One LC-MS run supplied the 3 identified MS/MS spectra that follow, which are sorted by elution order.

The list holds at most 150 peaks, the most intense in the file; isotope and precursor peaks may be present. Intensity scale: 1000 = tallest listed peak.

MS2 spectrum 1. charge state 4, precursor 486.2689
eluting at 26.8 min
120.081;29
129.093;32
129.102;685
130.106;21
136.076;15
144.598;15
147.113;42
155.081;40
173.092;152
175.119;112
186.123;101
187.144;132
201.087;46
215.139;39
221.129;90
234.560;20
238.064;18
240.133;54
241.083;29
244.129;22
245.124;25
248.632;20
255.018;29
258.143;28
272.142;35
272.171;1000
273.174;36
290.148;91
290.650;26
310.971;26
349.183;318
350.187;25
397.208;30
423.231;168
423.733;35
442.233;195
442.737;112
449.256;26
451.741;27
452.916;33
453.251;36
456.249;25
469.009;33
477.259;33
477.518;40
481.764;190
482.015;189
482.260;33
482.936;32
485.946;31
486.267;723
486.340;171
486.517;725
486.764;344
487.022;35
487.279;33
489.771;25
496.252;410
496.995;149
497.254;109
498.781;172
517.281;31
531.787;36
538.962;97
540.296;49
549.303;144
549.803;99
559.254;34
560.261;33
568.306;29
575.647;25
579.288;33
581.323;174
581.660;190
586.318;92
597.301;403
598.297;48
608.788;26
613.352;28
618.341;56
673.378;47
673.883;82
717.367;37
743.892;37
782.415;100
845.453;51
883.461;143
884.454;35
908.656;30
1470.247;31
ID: AEKKEMKTITGKTFSSR
Certainty: very strong, 99%
Bonds covered: 11 of 16
Peak identities:
m/z 120.081: Imm-F
m/z 173.092: a2
m/z 175.119: y1
m/z 186.123: internal-GK
m/z 187.144: internal-TI-CO
m/z 201.087: b2
m/z 215.139: internal-TI
m/z 240.133: internal-EK-H2O
m/z 245.124: y2-NH3
m/z 248.632: y4++
m/z 258.143: internal-EK
m/z 290.148: y5-H2O++
m/z 290.650: y5-H2O++ iso1
m/z 349.183: y3
m/z 350.187: y3 iso1
m/z 423.231: b7++
m/z 423.733: b7++ iso1
m/z 442.233: y8++
m/z 442.737: y8++ iso1
m/z 449.256: b12+++
m/z 452.916: y12+++
m/z 453.251: y12+++ iso1
m/z 481.764: precursor-H2O++++
m/z 482.015: precursor-NH3++++
m/z 482.936: b13+++
m/z 486.267: precursor++++
m/z 486.517: precursor++++ iso1
m/z 486.764: precursor++++ iso2
m/z 489.771: y9-H2O++
m/z 496.252: y4
m/z 497.254: y4 iso1
m/z 498.781: y9++
m/z 517.281: internal-KKEM
m/z 540.296: y10-H2O++
m/z 549.303: y10++
m/z 549.803: y10++ iso1
m/z 568.306: b5-H2O
m/z 579.288: y5-H2O
m/z 581.323: y15+++
m/z 581.660: y15+++ iso1
m/z 586.318: b5
m/z 597.301: y5
m/z 613.352: y11++
m/z 673.378: b12++
m/z 717.367: b6
m/z 782.415: y7
m/z 845.453: b7
m/z 883.461: y8

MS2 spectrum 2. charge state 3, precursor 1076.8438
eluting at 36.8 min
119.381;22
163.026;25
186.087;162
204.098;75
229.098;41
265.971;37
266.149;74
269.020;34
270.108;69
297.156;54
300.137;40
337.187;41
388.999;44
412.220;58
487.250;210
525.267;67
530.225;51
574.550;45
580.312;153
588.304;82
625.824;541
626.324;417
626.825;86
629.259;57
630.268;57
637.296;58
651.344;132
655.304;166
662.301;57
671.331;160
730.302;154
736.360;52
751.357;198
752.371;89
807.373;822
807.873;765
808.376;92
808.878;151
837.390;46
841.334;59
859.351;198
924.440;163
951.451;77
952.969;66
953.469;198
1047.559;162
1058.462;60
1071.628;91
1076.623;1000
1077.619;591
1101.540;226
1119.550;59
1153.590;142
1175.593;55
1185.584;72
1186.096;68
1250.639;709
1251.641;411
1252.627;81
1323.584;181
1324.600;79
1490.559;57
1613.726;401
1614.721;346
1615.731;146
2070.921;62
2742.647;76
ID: AEEPMATEPAPAGAPGDLGSQ(+0.98)PPAAKDPSPSVQG
Certainty: strong, 85%
Next best: something else (very weak, 15%)
Bonds covered: 10 of 33
Peak identities:
m/z 186.087: y2-H2O
m/z 204.098: y2
m/z 266.149: internal-PAP
m/z 270.108: internal-PGD
m/z 297.156: internal-APAG
m/z 300.137: internal-PMA
m/z 337.187: internal-PAPA
m/z 412.220: internal-AKDP
m/z 487.250: y5
m/z 530.225: internal-PMATE
m/z 580.312: internal-PPAAKD
m/z 625.824: y13++
m/z 626.324: y13++ iso1
m/z 626.825: y13++ iso2
m/z 629.259: b6
m/z 671.331: y7
m/z 730.302: b7
m/z 841.334: b8-H2O
m/z 859.351: b8
m/z 953.469: y20++
m/z 1101.540: y24++
m/z 1153.590: y12
m/z 1185.584: y26++
m/z 1250.639: y13
m/z 1251.641: y13 iso1
m/z 1323.584: b14

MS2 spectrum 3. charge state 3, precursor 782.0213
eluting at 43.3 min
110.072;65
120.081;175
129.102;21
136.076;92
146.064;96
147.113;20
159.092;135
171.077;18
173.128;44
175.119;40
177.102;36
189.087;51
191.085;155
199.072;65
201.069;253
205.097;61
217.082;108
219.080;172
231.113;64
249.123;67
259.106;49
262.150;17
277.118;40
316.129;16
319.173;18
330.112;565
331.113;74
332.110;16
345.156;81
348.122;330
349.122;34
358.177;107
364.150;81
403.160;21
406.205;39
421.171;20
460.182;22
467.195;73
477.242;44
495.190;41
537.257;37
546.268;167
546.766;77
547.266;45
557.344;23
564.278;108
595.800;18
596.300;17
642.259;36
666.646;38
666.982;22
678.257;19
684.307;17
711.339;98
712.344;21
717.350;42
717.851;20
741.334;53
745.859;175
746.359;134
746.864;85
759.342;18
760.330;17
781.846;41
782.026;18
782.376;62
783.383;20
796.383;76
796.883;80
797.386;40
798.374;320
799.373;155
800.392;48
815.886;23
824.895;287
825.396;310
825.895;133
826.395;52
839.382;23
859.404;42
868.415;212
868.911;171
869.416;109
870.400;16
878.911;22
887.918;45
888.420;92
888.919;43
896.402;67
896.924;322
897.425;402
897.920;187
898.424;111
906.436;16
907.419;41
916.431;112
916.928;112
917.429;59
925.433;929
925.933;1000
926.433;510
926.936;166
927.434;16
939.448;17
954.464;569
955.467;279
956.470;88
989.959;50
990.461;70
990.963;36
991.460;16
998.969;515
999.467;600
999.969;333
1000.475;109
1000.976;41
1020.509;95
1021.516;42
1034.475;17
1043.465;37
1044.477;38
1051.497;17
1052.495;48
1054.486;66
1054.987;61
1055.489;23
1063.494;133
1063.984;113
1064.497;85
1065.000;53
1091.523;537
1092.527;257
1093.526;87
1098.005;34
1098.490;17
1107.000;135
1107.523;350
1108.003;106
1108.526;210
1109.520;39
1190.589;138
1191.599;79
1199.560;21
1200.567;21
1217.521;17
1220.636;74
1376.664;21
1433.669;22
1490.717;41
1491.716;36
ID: MSEFGGSGTGGWVHGVSFSASGSR
Certainty: very strong, 99%
Bonds covered: 22 of 23
Peak identities:
m/z 110.072: Imm-H
m/z 120.081: Imm-F
m/z 159.092: Imm-W
m/z 175.119: y1
m/z 177.102: internal-FG-CO
m/z 189.087: internal-SE-CO
m/z 191.085: a2
m/z 199.072: internal-SE-H2O
m/z 201.069: b2-H2O
m/z 205.097: internal-FG
m/z 217.082: internal-SE
m/z 219.080: b2
m/z 249.123: internal-EF-CO
m/z 259.106: internal-EF-H2O
m/z 262.150: y2
m/z 277.118: internal-EF
m/z 319.173: y3
m/z 330.112: b3-H2O
m/z 331.113: b3-H2O iso1
m/z 348.122: b3
m/z 364.150: internal-SEF
m/z 406.205: y4
m/z 421.171: internal-SEFG
m/z 467.195: a4
m/z 477.242: y5
m/z 495.190: b4
m/z 537.257: y11-H2O++
m/z 546.268: y11++
m/z 546.766: y11++ iso1
m/z 547.266: y11++ iso2
m/z 564.278: y6
m/z 595.800: y12++
m/z 596.300: y12++ iso1
m/z 678.257: b7-H2O
m/z 711.339: y7
m/z 712.344: y7 iso1
m/z 717.350: y14++
m/z 717.851: y14++ iso1
m/z 745.859: y15++
m/z 746.359: y15++ iso1
m/z 746.864: y15++ iso2
m/z 796.383: y16++
m/z 796.883: y16++ iso1
m/z 797.386: y16++ iso2
m/z 798.374: y8
m/z 799.373: y8 iso1
m/z 815.886: y17-H2O++
m/z 824.895: y17++
m/z 825.396: y17++ iso1
m/z 825.895: y17++ iso2
m/z 826.395: y17++ iso3
m/z 859.404: y18-H2O++
m/z 868.415: y18++
m/z 868.911: y18++ iso1
m/z 869.416: y18++ iso2
m/z 887.918: y19-H2O++
m/z 888.420: y19-H2O++ iso1
m/z 888.919: y19-H2O++ iso2
m/z 896.924: y19++
m/z 897.425: y19++ iso1
m/z 897.920: y19++ iso2
m/z 898.424: y19++ iso3
m/z 916.431: y20-H2O++
m/z 916.928: y20-H2O++ iso1
m/z 917.429: y20-H2O++ iso2
m/z 925.433: y20++
m/z 925.933: y20++ iso1
m/z 926.433: y20++ iso2
m/z 926.936: y20++ iso3
m/z 954.464: y10
m/z 955.467: y10 iso1
m/z 956.470: y10 iso2
m/z 989.959: y21-H2O++
m/z 990.461: y21-NH3++
m/z 990.963: y21-NH3++ iso1
m/z 991.460: y21-NH3++ iso2
m/z 998.969: y21++
m/z 999.467: y21++ iso1
m/z 999.969: y21++ iso2
m/z 1000.475: y21++ iso3
m/z 1054.486: y22-H2O++
m/z 1054.987: y22-H2O++ iso1
m/z 1055.489: y22-H2O++ iso2
m/z 1063.494: y22++
m/z 1091.523: y11
m/z 1092.527: y11 iso1
m/z 1093.526: y11 iso2
m/z 1098.005: y23-H2O++
m/z 1098.490: y23-NH3++
m/z 1107.000: y23++
m/z 1190.589: y12
m/z 1191.599: y12 iso1
m/z 1376.664: y13
m/z 1490.717: y15
m/z 1491.716: y15 iso1

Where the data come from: Material from Homo sapiens was analysed. For these spectra the fragmentation method was HCD.